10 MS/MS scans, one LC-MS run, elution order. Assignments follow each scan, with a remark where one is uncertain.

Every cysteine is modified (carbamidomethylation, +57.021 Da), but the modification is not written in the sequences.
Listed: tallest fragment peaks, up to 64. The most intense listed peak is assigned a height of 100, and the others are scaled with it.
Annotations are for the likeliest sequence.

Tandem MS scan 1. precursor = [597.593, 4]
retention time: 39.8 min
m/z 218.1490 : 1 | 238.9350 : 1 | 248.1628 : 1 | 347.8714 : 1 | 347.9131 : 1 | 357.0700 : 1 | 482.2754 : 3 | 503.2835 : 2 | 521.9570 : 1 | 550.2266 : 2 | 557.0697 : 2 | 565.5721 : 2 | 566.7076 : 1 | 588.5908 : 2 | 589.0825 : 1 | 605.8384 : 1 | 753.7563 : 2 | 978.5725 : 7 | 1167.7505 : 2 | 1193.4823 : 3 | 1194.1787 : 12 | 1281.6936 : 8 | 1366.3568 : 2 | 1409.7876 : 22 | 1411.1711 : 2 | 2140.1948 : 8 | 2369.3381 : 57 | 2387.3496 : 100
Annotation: 2387.3496 [precursor] | 1409.7876 [b12] | 1194.1787 [precursor²⁺] | 1281.6936 [b11] | 2140.1948 [b19] | 978.5725 [y9] | 482.2754 [y4] | 605.8384 [b10²⁺] | 248.1628 [y2] | 521.9570 [b14³⁺]
Candidate: REEIERGQVLAKPGTIKPHTK
Certainty: strong
Share of listed intensity explained: 65%
Measured neutral mass: 2386.343 Da

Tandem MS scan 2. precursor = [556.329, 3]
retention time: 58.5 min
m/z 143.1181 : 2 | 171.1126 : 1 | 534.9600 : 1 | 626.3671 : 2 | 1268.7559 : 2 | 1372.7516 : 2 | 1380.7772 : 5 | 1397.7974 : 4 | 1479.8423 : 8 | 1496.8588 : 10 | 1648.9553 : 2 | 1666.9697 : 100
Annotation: 1666.9697 [precursor] | 1496.8588 [y13] | 1479.8423 [y13-NH3] | 1380.7772 [y12-NH3] | 1397.7974 [y12] | 1268.7559 [y11] | 143.1181 [a2] | 626.3671 [y11-NH3²⁺] | 171.1126 [b2]
Candidate: AVVESIQRVSRPGLR
Certainty: weak
Measured neutral mass: 1665.965 Da

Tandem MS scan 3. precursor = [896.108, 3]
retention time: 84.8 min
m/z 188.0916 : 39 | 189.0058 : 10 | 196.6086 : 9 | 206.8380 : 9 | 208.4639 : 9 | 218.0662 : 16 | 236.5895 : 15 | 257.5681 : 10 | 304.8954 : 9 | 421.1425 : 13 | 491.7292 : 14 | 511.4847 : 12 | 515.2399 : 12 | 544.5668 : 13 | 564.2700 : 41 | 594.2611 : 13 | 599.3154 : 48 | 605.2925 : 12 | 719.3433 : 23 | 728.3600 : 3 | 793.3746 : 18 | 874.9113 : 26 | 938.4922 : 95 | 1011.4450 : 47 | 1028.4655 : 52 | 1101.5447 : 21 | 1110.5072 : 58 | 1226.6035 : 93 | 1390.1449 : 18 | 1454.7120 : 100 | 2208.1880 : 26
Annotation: 1454.7120 [b14] | 938.4922 [y9] | 1226.6035 [b12] | 1110.5072 [b11-NH3] | 1028.4655 [b10] | 599.3154 [y6] | 1011.4450 [b10-NH3] | 564.2700 [b11²⁺] | 874.9113 [b16²⁺] | 719.3433 [b14-NH3²⁺] | 793.3746 [b15²⁺] | 605.2925 [b12-NH3²⁺] | 728.3600 [y7]
Candidate: QSGGRGQYGHVVIDMYPLEPGSNPK
Certainty: strong
Share of listed intensity explained: 70%
Measured neutral mass: 2685.302 Da

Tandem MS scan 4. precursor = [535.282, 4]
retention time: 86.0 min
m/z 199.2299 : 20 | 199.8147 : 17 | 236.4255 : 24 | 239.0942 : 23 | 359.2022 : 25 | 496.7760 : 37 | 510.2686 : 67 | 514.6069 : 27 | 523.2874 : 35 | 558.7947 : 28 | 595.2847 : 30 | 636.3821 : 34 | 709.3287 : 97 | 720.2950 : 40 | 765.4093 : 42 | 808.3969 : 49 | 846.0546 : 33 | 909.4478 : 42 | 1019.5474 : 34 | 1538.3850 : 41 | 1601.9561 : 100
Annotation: 709.3287 [y5] | 510.2686 [b9²⁺] | 808.3969 [y6] | 909.4478 [y7] | 1019.5474 [b9] | 595.2847 [y4] | 558.7947 [b10²⁺]
Candidate: KAKPGQDFFPLTVNYQER
Certainty: strong
Share of listed intensity explained: 41%
Measured neutral mass: 2137.099 Da

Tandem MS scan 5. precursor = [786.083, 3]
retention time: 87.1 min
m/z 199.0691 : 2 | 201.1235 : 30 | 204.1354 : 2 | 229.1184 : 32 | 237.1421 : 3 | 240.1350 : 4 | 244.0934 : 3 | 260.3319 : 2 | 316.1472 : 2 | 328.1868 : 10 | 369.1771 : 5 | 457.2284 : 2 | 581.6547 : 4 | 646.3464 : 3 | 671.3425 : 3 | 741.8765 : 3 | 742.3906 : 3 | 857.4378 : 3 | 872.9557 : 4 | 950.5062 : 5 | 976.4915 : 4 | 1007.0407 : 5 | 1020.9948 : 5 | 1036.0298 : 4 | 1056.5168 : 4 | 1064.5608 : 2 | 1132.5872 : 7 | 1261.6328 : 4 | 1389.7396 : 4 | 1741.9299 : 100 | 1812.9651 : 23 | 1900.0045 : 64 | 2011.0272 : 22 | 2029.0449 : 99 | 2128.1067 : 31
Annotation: 1741.9299 [y17] | 2029.0449 [y20] | 1900.0045 [y19] | 229.1184 [b2] | 2128.1067 [y21] | 201.1235 [a2] | 1812.9651 [y18] | 2011.0272 [y20-H2O] | 328.1868 [b3] | 1132.5872 [y11] | 950.5062 [y19²⁺] | 1261.6328 [y12] | 1389.7396 [y13] | 976.4915 [y9] | 240.1350 [APA internal] | 646.3464 [y6] | 457.2284 [b4] | 1064.5608 [y21²⁺]
Candidate: DLVESAPAALKEGVSKDDAEALK
Certainty: strong
Share of listed intensity explained: 89%
Measured neutral mass: 2355.227 Da

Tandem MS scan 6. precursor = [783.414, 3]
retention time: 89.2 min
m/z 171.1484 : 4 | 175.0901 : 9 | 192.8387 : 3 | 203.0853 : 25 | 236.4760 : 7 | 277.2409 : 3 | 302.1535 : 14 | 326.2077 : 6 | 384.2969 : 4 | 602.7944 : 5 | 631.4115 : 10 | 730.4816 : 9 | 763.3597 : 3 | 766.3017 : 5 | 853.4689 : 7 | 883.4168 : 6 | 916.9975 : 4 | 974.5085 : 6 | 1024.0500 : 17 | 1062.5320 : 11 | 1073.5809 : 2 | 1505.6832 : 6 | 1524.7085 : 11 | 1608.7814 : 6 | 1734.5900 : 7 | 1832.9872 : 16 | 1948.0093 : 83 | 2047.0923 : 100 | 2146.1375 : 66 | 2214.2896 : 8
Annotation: 2047.0923 [y18] | 1948.0093 [y17] | 2146.1375 [y19] | 203.0853 [b2] | 1024.0500 [y18²⁺] | 1832.9872 [y16] | 302.1535 [b3] | 631.4115 [y6] | 175.0901 [a2] | 730.4816 [y7] | 1505.6832 [b13] | 974.5085 [y17²⁺] | 916.9975 [y16²⁺] | 1073.5809 [y19²⁺]
Candidate: AMVVDQFRDQEGEIVTGVVKK
Certainty: strong
Share of listed intensity explained: 79%
Measured neutral mass: 2347.220 Da

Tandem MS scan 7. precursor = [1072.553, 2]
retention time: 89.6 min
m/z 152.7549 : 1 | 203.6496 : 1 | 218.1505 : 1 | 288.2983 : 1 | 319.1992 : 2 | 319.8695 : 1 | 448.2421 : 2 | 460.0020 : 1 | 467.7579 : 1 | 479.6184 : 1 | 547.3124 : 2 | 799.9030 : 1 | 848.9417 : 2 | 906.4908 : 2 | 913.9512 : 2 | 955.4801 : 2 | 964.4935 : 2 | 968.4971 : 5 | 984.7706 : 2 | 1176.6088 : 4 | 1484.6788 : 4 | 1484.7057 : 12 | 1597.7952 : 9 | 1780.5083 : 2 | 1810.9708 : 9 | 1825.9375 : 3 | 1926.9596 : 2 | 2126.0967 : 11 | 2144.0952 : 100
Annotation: 2144.0952 [precursor] | 1484.7057 [b13] | 1810.9708 [y16] | 1597.7952 [b14] | 968.4971 [b8] | 1176.6088 [y11] | 1825.9375 [b16] | 1926.9596 [b17] | 319.1992 [y3] | 848.9417 [b15²⁺] | 955.4801 [b17-NH3²⁺] | 547.3124 [y5] | 448.2421 [y4] | 218.1505 [y2]
Candidate: AFDHRLIDQSTAEIVETAK
Certainty: strong
Share of listed intensity explained: 81%
Measured neutral mass: 2143.091 Da

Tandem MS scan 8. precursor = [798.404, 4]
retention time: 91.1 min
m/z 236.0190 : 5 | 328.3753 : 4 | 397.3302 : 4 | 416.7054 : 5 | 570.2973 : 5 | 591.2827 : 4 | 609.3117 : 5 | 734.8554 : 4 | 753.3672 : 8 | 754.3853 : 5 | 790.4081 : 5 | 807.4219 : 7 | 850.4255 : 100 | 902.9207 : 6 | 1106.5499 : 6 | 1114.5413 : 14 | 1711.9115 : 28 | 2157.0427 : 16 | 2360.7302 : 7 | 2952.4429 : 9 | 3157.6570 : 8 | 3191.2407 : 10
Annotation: 850.4255 [y8] | 1711.9115 [b15] | 2157.0427 [b19] | 1114.5413 [b20²⁺] | 753.3672 [y7] | 609.3117 [y5] | 416.7054 [y8-H2O²⁺]
Candidate: SAKLPHDRYQTTTIVNTDDAIPGSGMFVR
Certainty: weak
Measured neutral mass: 3189.587 Da

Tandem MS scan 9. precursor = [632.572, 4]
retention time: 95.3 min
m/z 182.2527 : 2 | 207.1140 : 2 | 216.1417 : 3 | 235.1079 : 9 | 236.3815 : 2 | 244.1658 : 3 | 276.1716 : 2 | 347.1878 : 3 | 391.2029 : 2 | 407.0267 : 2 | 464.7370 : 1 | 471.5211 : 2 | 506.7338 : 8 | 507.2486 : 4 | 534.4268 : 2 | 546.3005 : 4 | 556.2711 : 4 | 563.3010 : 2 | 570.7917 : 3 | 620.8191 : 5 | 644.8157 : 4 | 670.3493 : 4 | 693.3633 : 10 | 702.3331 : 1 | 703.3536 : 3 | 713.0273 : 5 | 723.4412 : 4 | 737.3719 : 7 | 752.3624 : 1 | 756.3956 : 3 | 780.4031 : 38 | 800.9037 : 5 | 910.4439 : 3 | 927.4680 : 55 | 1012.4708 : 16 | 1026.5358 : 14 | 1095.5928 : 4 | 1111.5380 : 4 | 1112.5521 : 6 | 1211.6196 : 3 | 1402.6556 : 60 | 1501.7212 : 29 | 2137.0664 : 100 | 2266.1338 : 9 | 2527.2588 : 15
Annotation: 2137.0664 [y18] | 1402.6556 [b12] | 927.4680 [y7] | 780.4031 [y6] | 1501.7212 [b13] | 2527.2588 [precursor] | 1026.5358 [y8] | 693.3633 [y5] | 235.1079 [a2] | 800.9037 [b14²⁺] | 713.0273 [y18³⁺] | 620.8191 [y10²⁺] | 546.3005 [y4] | 910.4439 [y7-NH3] | 347.1878 [y5²⁺] | 216.1417 [y3²⁺] | 563.3010 [y9²⁺] | 276.1716 [FK internal] | 391.2029 [b3]
Candidate: DFKPTRELNADDVVFSFDRQK
Certainty: strong
Share of listed intensity explained: 78%
Measured neutral mass: 2526.259 Da

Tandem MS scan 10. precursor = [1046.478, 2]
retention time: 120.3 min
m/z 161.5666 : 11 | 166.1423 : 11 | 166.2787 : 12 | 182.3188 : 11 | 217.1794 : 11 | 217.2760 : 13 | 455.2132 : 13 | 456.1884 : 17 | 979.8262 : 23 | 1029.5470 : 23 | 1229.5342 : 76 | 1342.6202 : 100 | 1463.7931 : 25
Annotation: 1342.6202 [y13] | 1229.5342 [y12]
Candidate: ADFTDTVIDNAFAGGYMAGR
Certainty: weak
Measured neutral mass: 2090.941 Da

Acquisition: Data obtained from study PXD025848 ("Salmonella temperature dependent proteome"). The sample was taken from Salmonella enterica subsp. enterica serovar Typhimurium str. 14028S. The study examines how Salmonella Typhimurium adapts its proteome to growth outside the host, combining nutrient-rich (LB) or minimal (PCN) medium with growth temperatures from 8 °C to 37 °C. Whole-cell lysates of wild-type cultures at late-log phase were analysed by label-free quantification, with three biological replicates per condition. Each lower temperature was compared with 37 °C in the same medium. Conditions of this sample: strain: 14028s (NCTC 12023); genotype: wild type; material: whole cell lysate; treatment: growth temperature 20 °C; medium: LB medium. Digestion enzyme: trypsin. Instrument of acquisition: Q Exactive.